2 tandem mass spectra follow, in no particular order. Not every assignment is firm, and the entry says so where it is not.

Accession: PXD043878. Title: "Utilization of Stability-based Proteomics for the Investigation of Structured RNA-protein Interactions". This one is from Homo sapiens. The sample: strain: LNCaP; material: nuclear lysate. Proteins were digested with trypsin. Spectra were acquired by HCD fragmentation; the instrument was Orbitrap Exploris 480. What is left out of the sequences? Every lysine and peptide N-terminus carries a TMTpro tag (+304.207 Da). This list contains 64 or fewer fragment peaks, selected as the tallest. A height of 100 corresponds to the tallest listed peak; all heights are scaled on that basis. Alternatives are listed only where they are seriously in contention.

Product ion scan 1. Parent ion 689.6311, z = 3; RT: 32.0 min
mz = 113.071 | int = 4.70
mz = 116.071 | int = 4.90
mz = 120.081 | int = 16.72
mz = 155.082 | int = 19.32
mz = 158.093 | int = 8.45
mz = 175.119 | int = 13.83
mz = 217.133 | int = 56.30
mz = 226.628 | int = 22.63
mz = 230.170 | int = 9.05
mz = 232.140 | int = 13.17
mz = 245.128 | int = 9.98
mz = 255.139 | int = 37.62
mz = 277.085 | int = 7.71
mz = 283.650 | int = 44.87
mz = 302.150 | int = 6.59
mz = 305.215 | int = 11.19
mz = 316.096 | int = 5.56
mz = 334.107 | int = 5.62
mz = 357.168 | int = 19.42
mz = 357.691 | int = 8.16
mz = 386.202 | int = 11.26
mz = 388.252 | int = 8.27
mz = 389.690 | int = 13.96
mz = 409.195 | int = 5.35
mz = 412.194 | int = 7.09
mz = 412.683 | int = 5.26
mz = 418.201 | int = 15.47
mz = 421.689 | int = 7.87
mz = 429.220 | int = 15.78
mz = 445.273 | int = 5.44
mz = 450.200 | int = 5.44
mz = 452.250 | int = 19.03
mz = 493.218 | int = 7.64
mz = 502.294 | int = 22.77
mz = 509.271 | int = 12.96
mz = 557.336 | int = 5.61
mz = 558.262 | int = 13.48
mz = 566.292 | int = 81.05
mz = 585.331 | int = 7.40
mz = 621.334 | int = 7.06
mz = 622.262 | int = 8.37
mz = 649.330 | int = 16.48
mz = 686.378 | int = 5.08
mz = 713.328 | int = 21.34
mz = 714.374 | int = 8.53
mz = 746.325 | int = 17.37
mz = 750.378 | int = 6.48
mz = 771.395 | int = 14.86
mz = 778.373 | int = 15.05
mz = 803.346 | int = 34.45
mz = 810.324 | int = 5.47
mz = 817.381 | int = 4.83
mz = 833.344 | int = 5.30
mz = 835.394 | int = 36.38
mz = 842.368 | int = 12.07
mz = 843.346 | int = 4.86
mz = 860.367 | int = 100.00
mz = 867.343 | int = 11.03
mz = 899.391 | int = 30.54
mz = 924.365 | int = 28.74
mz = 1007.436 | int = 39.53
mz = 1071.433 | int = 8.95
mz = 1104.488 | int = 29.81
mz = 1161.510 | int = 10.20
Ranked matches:
1. MGGM(+31.99)EGPFGGGMENM(+15.99)GR (prob. 50%)
2. M(+31.99)GGMEGPFGGGMENM(+15.99)GR (prob. 40%)
Too few site-determining ions to place the modification firmly.
What each peak is for the first candidate:
860.367,y(9)-CH4SO
1007.436,y(10)-CH4SO
803.346,y(8)-CH4SO
899.391,b(6)
1104.488,y(11)-CH4SO
924.365,y(9)
713.328,b(4)
746.325,y(7)-CH4SO
120.081,imm(F)
429.220,y(4)-CH4SO
175.119,y(1)
558.262,y(5)-CH4SO
232.140,y(2)
842.368,b(5)
305.215,tag ion
867.343,y(8)
1161.510,y(12)-CH4SO
1071.433,y(10)
158.093,y(1)-NH3
622.262,y(5)
493.218,y(4)
810.324,y(7)

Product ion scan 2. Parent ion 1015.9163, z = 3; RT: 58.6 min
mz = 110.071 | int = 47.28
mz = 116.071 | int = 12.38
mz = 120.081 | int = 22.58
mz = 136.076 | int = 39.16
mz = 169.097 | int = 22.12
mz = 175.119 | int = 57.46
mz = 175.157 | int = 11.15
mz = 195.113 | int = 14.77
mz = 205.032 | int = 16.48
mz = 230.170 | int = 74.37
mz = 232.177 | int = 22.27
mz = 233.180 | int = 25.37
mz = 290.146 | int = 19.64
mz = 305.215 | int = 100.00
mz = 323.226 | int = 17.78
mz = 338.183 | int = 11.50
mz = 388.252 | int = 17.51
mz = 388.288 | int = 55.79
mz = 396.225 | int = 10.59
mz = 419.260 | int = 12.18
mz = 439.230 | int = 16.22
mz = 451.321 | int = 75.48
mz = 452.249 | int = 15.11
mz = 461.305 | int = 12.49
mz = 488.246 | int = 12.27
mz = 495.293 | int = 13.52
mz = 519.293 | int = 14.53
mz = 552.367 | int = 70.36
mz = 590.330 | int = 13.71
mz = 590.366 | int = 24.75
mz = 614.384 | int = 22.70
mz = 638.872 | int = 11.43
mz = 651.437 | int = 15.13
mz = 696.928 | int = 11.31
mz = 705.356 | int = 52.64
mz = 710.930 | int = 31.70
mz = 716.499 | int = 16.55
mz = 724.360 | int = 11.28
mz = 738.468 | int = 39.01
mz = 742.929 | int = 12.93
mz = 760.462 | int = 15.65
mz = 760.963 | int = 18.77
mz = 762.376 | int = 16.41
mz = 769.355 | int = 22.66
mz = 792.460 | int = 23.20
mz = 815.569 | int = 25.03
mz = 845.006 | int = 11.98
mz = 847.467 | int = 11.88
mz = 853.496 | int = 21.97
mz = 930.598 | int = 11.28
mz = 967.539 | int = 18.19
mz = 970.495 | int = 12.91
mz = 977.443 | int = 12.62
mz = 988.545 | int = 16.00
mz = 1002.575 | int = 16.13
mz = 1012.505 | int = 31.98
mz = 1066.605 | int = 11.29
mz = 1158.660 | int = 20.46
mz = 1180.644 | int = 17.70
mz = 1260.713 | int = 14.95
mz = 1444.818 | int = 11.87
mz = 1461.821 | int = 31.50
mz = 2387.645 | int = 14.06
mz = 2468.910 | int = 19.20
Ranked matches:
1. M(+15.99)MAN(+0.98)GILKVPAINVNDSVTK as its M+1 isotope (prob. 90%)
What each peak is:
305.215,tag ion
451.321,y(1)
552.367,y(2)
705.356,b(4)-CH4SO
738.468,y(4)
1461.821,y(11)
792.460,b(9)(2+)
769.355,b(4)
853.496,y(5)
967.539,y(6)
1180.644,y(8)
716.499,internal-GILK
762.376,b(5)-CH4SO
988.545,b(7)-CH4SO
651.437,y(3)
452.249,b(1)
519.293,b(2)-CH4SO
590.330,b(3)-CH4SO
495.293,internal-PAINV
742.929,b(8)(2+)
1066.605,y(7)
396.225,internal-PAIN